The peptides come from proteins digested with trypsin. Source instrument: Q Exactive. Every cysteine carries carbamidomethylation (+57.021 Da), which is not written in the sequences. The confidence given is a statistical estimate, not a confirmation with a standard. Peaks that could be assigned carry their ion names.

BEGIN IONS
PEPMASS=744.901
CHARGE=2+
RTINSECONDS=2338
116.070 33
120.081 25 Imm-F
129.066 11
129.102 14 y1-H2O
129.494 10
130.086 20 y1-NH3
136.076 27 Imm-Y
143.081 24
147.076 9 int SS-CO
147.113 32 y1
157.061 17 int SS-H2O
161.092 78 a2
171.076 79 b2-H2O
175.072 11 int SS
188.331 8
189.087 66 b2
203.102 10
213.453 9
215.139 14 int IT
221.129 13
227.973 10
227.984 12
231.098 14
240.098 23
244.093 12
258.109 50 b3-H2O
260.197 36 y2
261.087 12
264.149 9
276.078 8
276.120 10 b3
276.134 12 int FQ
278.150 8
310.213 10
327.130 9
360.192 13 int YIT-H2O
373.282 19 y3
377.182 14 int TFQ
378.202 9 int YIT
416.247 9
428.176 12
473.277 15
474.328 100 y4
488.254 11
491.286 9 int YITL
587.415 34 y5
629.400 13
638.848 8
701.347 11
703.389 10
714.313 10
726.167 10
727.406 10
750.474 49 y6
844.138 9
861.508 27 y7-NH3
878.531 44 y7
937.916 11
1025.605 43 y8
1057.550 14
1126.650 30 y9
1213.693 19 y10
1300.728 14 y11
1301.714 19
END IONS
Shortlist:
1. TSSSTFQYITLLK, probability 0.99
PTMs: none
Matched intensity: 69%
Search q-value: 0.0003
Neutral mass: 1487.787 Da
Residues the ladder does not order: T1-S2